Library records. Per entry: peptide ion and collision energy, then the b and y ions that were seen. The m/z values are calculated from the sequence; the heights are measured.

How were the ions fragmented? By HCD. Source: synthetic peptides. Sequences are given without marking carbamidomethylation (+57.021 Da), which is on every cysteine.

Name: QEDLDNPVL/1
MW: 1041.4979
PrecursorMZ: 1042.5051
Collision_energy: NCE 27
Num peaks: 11
231.170 80 y2
258.108 197 b2
328.223 999 y3
373.135 293 b3
442.266 339 y4
486.219 163 b4
601.246 562 b5
715.289 804 b6
785.404 58 y7
812.342 181 b7
911.411 315 b8

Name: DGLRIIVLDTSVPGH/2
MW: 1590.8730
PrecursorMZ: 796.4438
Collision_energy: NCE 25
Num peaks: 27
156.077 175 y1
213.098 25 y2
310.151 999 y3
409.219 24 y4
440.784 2 b8^2
442.241 7 b4
496.251 7 y5
498.298 4 b9^2
548.822 7 b10^2
555.325 2 b5
592.338 2 b11^2
597.299 47 y6
668.409 13 b6
710.420 3 y13^2
712.326 15 y7
738.930 139 y14^2
767.477 19 b7
825.410 12 y8
880.561 23 b8
924.479 7 y9
995.588 62 b9
1037.563 3 y10
1096.636 7 b10
1150.647 3 y11
1183.668 24 b11
1282.737 462 b12
1436.811 34 b14

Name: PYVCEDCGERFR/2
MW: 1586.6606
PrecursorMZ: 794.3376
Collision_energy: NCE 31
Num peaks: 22
175.119 314 y1
261.123 955 b2
322.187 202 y2
360.192 260 b3
412.695 468 y6^2
470.209 95 y7^2
478.288 237 y3
520.222 123 b4
614.745 161 y9^2
649.265 114 b5
664.280 275 y10^2
745.811 332 y11^2
764.292 690 b6
824.383 999 y6
924.323 36 b7
939.410 135 y7
1068.453 51 y8
1110.387 81 b9
1228.483 102 y9
1266.488 93 b10
1327.552 67 y10
1413.556 45 b11

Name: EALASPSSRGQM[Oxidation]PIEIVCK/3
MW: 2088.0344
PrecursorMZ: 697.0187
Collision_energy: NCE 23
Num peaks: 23
147.113 17 y1
201.087 109 b2
307.143 17 y2
314.171 92 b3
385.208 51 b4
406.212 9 y3
429.741 16 y7^2
472.240 43 b5
503.259 10 y8^2
519.296 16 y4
569.293 58 b6
616.290 14 b12^2
648.339 28 y5
673.850 7 y11^2
717.366 25 y12^2
760.882 31 y13^2
785.880 9 b15^2
809.408 999 y14^2
852.924 650 y15^2
858.475 64 y7
888.443 428 y16^2
944.985 122 y17^2
1005.511 11 y8

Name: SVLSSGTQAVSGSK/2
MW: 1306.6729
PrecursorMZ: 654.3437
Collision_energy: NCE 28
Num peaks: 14
147.113 325 y1
187.108 532 b2
234.145 122 y2
378.198 347 y4
387.224 142 b4
461.235 265 y10^2
548.304 155 y6
561.293 351 y12^2
676.362 205 y7
760.384 170 b8
834.432 557 y9
921.464 999 y10
1008.496 999 y11
1121.580 267 y12

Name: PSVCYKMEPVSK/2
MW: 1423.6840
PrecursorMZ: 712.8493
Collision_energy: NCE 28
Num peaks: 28
147.113 219 y1
185.092 352 b2
234.145 902 y2
284.160 268 b3
333.213 58 y3
430.266 999 y4
444.191 275 b4
498.220 59 b8^2
546.746 155 b9^2
559.309 150 y5
571.273 317 y9^2
596.280 205 b10^2
607.254 163 b5
620.807 799 y10^2
639.797 182 b11^2
664.323 858 y11^2
690.349 436 y6
735.349 252 b6
818.444 453 y7
866.390 194 b7
981.507 503 y8
995.432 729 b8
1092.485 32 b9
1141.538 674 y9
1191.554 491 b10
1240.606 206 y10
1278.586 115 b11
1327.638 184 y11

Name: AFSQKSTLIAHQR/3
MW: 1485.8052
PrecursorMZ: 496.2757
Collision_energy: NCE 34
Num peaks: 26
175.119 176 y1
219.113 191 b2
220.622 184 y3^2
256.140 138 y4^2
303.178 207 y2
306.145 31 b3
312.682 91 y5^2
369.224 28 y6^2
419.748 12 y7^2
434.203 31 b4
440.236 470 y3
463.264 84 y8^2
511.274 999 y4
527.312 216 y9^2
562.298 33 b5
591.341 31 y10^2
624.358 490 y5
634.857 242 y11^2
649.330 38 b6
708.391 38 y12^2
737.442 146 y6
750.378 99 b7
838.489 149 y7
863.462 109 b8
925.521 323 y8
1053.616 89 y9

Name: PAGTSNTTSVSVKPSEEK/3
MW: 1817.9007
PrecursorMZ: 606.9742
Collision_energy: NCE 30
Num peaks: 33
147.113 157 y1
169.097 418 b2
226.119 98 b3
276.155 236 y2
327.166 105 b4
359.193 62 y6^2
414.198 31 b5
452.243 134 y8^2
492.230 31 y4
501.777 43 y9^2
528.241 56 b6
545.293 74 y10^2
589.283 714 y5
595.817 78 y11^2
629.289 53 b7
646.341 99 y12^2
703.362 129 y13^2
717.378 290 y6
730.337 57 b8
746.878 258 y14^2
772.384 97 b16^2
797.402 99 y15^2
816.446 150 y7
825.913 999 y16^2
836.905 37 b17^2
861.431 746 y17^2
903.478 461 y8
916.437 69 b10
1002.547 120 y9
1089.579 216 y10
1102.537 38 b12
1190.626 103 y11
1291.674 44 y12